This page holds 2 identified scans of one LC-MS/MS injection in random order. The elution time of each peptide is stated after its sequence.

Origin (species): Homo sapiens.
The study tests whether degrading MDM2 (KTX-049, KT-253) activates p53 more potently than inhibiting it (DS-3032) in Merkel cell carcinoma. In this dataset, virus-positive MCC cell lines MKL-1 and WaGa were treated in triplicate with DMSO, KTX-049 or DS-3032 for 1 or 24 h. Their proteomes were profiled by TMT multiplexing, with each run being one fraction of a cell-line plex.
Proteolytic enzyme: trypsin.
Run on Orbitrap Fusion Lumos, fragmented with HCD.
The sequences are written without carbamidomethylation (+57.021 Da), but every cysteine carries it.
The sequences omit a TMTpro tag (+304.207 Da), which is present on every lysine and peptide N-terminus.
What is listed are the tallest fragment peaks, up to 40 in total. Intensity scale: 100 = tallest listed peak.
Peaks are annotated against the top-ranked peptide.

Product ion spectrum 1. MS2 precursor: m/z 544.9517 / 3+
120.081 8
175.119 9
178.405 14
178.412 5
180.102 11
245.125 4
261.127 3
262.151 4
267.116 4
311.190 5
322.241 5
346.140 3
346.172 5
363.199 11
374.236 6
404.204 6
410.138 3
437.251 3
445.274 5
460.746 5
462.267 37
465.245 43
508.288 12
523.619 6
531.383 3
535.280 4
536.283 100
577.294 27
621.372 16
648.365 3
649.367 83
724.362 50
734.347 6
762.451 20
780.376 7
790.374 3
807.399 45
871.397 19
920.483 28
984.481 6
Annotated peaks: y1 +R 175.119, y2 +S 262.151, y3 +T 363.199, y4 +V 462.267, y5 +D 577.294, y6 +F 724.362, y7 +M(ox) 871.397, y8 +I 984.481, b1 +C 465.245, b2 +A 536.283, b3 +I 649.367, b4 +I 762.451, y2-NH3 245.125, y3-NH3 346.172, y7-CH4SO 807.399, y8-CH4SO 920.483, a1 437.251, a2 508.288, a3 621.372, precursor-CH4SO^3 523.619, int IM(ox) 261.127, int M(ox)FD 410.138, imm. F 120.081
Peptide: CAIIM(ox)FDVTSR
Estimated probability: 0.99
Elution time: 51.7 minutes

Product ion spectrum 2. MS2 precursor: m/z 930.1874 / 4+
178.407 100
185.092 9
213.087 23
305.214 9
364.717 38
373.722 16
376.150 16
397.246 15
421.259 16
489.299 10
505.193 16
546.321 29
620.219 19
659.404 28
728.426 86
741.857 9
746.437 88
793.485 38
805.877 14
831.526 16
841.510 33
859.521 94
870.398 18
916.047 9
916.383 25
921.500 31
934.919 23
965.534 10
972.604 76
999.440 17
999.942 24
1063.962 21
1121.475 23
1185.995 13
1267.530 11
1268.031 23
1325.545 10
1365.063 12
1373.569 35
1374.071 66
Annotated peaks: y4 793.485, y4^2 397.246, y6 +GD 965.534, y11^2 805.877, y12^2 +E 870.398, y13^2 +E 934.919, y14^2 +E 999.440, y15^2 +E 1063.962, y16^2 +D 1121.475, y17^2 +E 1185.995, y18^2 +Y 1267.530, y20^2 +PD 1373.569, y20^3 916.047, b2 +PS 489.299, b3 +G 546.321, b4 +L 659.404, b5 +S 746.437, b6 +L 859.521, b7 +L 972.604, y20-NH3^2 1365.063, b5-H2O 728.426, b6-H2O 841.510, a6 831.526, int PD-CO 185.092, int PD 213.087, int PDY 376.150, int PDYE 505.193, int PDYED 620.219, whole tag 305.214, y20^3 iso1 916.383, y14^2 iso1 999.942, y18^2 iso1 1268.031, y20^2 iso1 1374.071
Peptide: PSGLSLLPDYEDEEEEEEEEEGDGERK
Estimated probability: 0.99
Elution time: 58.1 minutes